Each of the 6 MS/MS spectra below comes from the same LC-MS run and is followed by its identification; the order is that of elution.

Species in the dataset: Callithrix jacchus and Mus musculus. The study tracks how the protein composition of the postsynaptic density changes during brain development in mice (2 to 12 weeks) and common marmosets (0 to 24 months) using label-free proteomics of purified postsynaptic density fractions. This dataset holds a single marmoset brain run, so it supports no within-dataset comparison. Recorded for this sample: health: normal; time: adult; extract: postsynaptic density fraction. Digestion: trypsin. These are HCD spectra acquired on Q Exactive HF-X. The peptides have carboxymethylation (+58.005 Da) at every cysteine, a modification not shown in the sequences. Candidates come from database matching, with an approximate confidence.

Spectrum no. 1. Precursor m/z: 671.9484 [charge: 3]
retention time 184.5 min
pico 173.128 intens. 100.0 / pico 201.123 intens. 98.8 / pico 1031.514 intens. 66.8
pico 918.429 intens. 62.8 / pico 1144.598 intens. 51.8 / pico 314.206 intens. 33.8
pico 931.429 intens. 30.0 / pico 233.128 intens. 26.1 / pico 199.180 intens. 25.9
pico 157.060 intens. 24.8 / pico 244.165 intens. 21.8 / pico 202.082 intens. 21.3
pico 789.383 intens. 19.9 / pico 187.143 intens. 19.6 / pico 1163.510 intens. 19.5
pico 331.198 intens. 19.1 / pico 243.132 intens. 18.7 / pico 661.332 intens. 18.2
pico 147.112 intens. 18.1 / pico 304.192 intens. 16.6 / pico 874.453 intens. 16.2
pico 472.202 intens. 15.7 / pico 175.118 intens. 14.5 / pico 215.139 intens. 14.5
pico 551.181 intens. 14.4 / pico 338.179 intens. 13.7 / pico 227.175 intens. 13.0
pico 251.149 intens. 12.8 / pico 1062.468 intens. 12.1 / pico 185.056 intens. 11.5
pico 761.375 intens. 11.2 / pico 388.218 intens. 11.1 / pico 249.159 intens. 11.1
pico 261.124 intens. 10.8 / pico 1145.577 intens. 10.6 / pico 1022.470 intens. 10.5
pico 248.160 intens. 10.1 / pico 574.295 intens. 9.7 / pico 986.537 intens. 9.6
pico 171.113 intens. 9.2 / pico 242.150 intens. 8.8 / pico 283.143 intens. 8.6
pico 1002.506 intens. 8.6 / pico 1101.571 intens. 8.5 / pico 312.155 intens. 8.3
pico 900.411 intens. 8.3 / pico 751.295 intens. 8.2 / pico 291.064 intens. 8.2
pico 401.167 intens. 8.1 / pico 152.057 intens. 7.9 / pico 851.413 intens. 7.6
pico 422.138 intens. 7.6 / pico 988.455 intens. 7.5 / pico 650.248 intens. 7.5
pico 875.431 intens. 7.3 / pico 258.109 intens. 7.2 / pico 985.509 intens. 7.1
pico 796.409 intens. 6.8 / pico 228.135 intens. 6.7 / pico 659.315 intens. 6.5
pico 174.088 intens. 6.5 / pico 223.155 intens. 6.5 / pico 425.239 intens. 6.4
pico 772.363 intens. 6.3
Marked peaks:
m/z 147.112: y1
m/z 248.160: y2
m/z 659.315: y5
m/z 931.429: y8
m/z 1062.468: y9
m/z 1163.510: y10
m/z 202.082: b2
m/z 185.056: b2-17
m/z 174.088: a2
What it could be:
- SNPYCEVTMGSQCHITK (confidence 90%)
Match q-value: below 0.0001
Likely co-fragmented peptide: TVIIEQSWGSPK, 2+, precursor 672.86. Ions: b2 201.123, y2 244.165, b3 314.206, y3 331.198, y4 388.218, y5 574.295, y6 661.332, y7 789.383, y8 918.429, y9 1031.514, y10 1144.598

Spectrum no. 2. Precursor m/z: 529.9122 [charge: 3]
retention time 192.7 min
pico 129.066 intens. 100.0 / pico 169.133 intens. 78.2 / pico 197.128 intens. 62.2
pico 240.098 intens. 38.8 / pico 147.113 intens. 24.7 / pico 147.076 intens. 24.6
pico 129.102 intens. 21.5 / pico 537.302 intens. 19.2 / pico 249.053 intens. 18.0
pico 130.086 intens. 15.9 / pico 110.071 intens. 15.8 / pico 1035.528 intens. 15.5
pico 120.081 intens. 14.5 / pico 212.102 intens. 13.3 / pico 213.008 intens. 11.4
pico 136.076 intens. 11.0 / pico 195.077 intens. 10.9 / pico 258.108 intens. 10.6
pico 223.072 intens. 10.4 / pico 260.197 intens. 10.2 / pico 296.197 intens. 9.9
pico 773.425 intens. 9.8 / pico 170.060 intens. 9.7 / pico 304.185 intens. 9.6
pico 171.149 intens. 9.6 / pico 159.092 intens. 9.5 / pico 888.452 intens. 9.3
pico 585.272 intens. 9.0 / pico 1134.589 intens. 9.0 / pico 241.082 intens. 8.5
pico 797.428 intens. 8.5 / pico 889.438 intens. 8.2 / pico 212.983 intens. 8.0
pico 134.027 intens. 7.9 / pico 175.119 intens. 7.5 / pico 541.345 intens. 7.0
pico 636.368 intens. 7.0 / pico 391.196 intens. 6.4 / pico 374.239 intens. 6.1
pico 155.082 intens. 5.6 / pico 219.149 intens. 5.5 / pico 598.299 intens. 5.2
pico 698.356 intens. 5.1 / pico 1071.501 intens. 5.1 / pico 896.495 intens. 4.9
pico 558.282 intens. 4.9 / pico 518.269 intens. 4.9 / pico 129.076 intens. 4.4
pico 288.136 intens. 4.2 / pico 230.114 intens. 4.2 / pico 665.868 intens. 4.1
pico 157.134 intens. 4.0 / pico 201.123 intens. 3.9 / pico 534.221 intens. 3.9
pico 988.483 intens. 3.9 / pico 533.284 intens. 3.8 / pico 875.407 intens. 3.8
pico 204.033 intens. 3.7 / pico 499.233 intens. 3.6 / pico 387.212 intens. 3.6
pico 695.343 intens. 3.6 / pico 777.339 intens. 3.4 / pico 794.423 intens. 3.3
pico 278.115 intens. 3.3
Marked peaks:
m/z 175.119: y1
m/z 391.196: y3
m/z 585.272: y5
m/z 698.356: y6
m/z 797.428: y7
m/z 896.495: y8
m/z 533.284: y9-17^2
m/z 249.053: a2
m/z 110.071: imm(H)
m/z 159.092: imm(W)
What it could be:
- DCGATWVVLGHSER (confidence 90%)
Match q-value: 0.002 | Species: Callithrix jacchus

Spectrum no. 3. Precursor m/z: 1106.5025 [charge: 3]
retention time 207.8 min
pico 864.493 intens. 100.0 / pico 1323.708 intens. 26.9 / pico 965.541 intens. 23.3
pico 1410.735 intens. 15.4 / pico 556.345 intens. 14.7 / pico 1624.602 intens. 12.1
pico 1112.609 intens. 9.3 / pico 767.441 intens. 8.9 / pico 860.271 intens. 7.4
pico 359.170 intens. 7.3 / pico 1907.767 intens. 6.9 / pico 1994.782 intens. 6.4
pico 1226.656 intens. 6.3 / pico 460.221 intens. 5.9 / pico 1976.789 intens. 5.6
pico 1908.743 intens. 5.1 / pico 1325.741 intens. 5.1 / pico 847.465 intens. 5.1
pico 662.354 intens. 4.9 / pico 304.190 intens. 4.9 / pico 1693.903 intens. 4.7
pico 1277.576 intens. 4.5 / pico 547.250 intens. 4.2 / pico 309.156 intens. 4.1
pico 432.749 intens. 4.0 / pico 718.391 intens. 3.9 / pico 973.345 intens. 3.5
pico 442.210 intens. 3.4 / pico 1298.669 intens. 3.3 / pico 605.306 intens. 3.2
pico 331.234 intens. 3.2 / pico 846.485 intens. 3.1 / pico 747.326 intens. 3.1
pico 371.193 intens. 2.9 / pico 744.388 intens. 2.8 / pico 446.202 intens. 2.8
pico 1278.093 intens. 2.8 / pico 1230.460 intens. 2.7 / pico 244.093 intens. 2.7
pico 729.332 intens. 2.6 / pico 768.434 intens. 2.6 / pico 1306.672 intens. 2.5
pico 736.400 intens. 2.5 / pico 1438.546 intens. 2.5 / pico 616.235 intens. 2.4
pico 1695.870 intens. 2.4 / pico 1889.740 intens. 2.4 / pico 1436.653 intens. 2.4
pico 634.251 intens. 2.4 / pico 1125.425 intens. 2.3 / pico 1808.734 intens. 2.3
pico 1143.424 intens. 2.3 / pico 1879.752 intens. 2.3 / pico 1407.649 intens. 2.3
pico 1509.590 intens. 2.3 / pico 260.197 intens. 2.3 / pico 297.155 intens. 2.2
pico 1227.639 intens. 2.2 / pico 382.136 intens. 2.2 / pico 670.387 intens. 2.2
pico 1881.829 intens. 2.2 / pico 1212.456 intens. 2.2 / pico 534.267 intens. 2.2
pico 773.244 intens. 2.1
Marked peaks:
m/z 260.197: y2
m/z 331.234: y3
m/z 556.345: y5
m/z 670.387: y6
m/z 767.441: y7
m/z 864.493: y8
m/z 432.749: y8^2
m/z 965.541: y9
m/z 1112.609: y10
m/z 1226.656: y11
m/z 1323.708: y12
m/z 662.354: y12^2
m/z 1410.735: y13
m/z 1693.903: y16
m/z 244.093: b3
m/z 1509.590: b14
m/z 1624.602: b15
m/z 1907.767: b18
m/z 1994.782: b19
m/z 1306.672: y12-17
m/z 634.251: b7-18
m/z 747.326: b8-18
m/z 1889.740: b18-18
m/z 1976.789: b19-18
m/z 1879.752: a18
m/z 297.155: internal-PQA
m/z 309.156: internal-PPN
m/z 359.170: internal-PNF
m/z 371.193: internal-PSVS
m/z 382.136: internal-HED
m/z 446.202: internal-SPNF
m/z 460.221: internal-PNFT
m/z 534.267: internal-PPNPQ
m/z 605.306: internal-PPNPQA
What it could be:
- GEGSSSFLSETCHEDPSVSPNFTPPNPQALK (confidence 90%)
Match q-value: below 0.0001 | Species: Callithrix jacchus

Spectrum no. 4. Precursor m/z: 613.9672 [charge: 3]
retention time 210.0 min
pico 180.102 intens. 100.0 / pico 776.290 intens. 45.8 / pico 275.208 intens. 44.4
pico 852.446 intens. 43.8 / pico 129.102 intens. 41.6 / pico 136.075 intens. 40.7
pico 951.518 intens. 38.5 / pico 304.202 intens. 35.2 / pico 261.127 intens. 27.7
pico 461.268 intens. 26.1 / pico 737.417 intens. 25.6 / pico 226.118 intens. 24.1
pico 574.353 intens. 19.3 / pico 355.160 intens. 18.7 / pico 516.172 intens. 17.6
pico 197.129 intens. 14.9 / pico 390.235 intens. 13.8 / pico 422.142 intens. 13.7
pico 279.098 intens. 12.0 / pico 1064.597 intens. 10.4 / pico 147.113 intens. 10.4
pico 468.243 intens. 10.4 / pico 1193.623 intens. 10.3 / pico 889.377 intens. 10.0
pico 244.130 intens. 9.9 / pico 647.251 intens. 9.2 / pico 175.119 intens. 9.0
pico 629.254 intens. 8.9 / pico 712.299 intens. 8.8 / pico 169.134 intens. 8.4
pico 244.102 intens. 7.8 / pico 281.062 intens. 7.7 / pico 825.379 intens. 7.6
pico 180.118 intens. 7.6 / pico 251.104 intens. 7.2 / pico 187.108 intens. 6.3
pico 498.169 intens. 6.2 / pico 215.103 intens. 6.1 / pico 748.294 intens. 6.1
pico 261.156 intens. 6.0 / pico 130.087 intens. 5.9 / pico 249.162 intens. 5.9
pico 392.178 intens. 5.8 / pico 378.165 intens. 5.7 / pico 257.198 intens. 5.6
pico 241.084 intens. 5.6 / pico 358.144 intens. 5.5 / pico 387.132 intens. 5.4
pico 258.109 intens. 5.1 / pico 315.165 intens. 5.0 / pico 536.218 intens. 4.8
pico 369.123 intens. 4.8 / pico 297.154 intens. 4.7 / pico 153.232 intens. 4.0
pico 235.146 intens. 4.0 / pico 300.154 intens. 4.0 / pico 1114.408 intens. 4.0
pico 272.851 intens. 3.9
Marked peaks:
m/z 147.113: y1
m/z 275.208: y2
m/z 390.235: y3
m/z 461.268: y4
m/z 574.353: y5
m/z 737.417: y6
m/z 852.446: y7
m/z 951.518: y8
m/z 1064.597: y9
m/z 1193.623: y10
m/z 261.127: b2
m/z 422.142: b3
m/z 647.251: b5
m/z 776.290: b6
m/z 889.377: b7
m/z 129.102: y1-18
m/z 130.087: y1-17
m/z 257.198: y2-18
m/z 187.108: y3-17^2
m/z 197.129: b2-64
m/z 358.144: b3-64
m/z 712.299: b6-64
m/z 825.379: b7-64
m/z 215.103: internal-VD
m/z 226.118: internal-PQ
m/z 244.130: internal-DK
m/z 251.104: internal-DY-28
m/z 258.109: internal-QE
m/z 279.098: internal-DY
m/z 300.154: internal-IAD
m/z 315.165: internal-ADK
m/z 355.160: internal-PQE
m/z 378.165: internal-VDY
m/z 387.132: internal-CPQ
m/z 392.178: internal-DYI
m/z 468.243: internal-PQEI
m/z 516.172: internal-CPQE
m/z 136.075: imm(Y)
What it could be:
- LM(ox)CPQEIVDYIADKK (confidence 99%)
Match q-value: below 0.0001

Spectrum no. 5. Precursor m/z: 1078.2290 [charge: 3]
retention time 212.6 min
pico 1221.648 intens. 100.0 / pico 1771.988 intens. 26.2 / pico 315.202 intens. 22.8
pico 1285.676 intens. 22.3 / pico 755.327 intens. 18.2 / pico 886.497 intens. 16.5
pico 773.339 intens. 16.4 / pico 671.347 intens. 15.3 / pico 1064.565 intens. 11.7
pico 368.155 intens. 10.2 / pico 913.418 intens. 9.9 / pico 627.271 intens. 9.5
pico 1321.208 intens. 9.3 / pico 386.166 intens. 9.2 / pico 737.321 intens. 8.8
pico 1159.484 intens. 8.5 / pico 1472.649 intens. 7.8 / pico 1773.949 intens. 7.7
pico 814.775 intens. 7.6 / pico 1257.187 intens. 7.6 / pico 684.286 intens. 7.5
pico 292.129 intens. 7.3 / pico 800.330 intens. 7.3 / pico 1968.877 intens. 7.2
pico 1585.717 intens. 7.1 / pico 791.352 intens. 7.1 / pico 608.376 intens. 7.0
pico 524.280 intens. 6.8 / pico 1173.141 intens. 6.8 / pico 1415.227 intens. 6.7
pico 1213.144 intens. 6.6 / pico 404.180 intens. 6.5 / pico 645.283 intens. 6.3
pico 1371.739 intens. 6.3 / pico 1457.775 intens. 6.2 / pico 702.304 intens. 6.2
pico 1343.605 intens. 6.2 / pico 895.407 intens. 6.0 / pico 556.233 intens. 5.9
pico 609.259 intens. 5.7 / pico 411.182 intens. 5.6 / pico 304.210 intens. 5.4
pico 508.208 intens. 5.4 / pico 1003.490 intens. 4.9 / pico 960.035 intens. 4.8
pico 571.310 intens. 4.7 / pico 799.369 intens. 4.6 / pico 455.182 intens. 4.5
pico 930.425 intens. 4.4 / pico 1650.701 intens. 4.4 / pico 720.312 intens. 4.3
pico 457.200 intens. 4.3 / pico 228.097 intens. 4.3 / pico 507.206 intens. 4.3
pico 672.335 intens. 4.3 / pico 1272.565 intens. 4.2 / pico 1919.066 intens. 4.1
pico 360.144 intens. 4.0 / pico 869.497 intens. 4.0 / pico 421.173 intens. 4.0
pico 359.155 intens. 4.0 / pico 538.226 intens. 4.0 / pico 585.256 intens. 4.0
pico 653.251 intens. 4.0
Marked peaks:
m/z 315.202: y3
m/z 608.376: y6
m/z 869.497: y9
m/z 1771.988: y18
m/z 886.497: y18^2
m/z 1919.066: y19
m/z 960.035: y19^2
m/z 1173.141: y23^2
m/z 1221.648: y24^2
m/z 1257.187: y25^2
m/z 1285.676: y26^2
m/z 1321.208: y27^2
m/z 1371.739: y28^2
m/z 1415.227: y29^2
m/z 404.180: b5
m/z 720.312: b9
m/z 791.352: b10
m/z 1213.144: y24-17^2
m/z 228.097: b3-18
m/z 386.166: b5-18
m/z 645.283: b8-18
m/z 702.304: b9-18
m/z 773.339: b10-18
What it could be:
- STGSASTAGAPPSELFPGPGERPLVGFGPPVPAK (confidence 90%)
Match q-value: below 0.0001 | Species: Callithrix jacchus

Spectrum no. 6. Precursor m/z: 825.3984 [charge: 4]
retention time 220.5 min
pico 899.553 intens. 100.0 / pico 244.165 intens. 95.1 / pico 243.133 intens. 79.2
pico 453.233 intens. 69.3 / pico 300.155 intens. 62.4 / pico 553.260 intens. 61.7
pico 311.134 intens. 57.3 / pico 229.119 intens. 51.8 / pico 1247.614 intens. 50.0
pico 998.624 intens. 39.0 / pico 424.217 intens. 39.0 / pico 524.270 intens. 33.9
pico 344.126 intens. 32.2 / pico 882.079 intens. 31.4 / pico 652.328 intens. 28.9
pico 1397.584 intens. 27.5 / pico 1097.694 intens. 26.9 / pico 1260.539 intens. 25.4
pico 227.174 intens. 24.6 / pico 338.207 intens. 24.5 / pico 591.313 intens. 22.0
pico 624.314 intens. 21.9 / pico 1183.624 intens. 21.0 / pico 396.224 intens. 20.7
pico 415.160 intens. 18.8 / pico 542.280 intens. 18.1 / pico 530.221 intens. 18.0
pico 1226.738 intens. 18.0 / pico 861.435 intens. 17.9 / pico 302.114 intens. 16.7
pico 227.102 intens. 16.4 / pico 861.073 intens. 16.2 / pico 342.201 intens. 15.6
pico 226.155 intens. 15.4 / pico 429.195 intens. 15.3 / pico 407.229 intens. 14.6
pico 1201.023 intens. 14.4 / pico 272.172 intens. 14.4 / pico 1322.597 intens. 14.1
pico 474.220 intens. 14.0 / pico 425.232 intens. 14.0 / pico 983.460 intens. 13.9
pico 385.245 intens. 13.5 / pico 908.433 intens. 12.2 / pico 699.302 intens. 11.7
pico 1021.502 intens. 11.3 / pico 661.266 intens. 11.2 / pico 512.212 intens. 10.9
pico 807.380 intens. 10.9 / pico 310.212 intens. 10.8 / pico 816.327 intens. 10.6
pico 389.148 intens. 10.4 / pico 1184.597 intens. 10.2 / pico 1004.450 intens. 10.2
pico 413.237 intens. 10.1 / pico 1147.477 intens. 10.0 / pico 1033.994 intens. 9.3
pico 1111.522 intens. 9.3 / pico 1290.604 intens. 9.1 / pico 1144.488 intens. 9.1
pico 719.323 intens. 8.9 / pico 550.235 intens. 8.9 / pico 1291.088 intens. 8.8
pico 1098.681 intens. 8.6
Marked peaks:
m/z 244.165: y2
m/z 591.313: y5
m/z 807.380: y7
m/z 908.433: y8
m/z 1247.614: y11
m/z 624.314: y11^2
m/z 983.460: y17^2
m/z 1033.994: y18^2
m/z 1322.597: y23^2
m/z 882.079: y23^3
m/z 243.133: b2
m/z 542.280: b5
m/z 226.155: y2-18
m/z 1183.624: y11-64
m/z 1290.604: y23-64^2
m/z 338.207: b3-18
m/z 453.233: b4-18
m/z 524.270: b5-18
m/z 300.155: internal-LDA
m/z 342.201: internal-LLD
m/z 344.126: internal-PMD
m/z 413.237: internal-LLDA
m/z 415.160: internal-PMDA
What it could be:
- ELLDALPMDAYTHGCILHPELTTDSM(ox)IPK (confidence 90%)
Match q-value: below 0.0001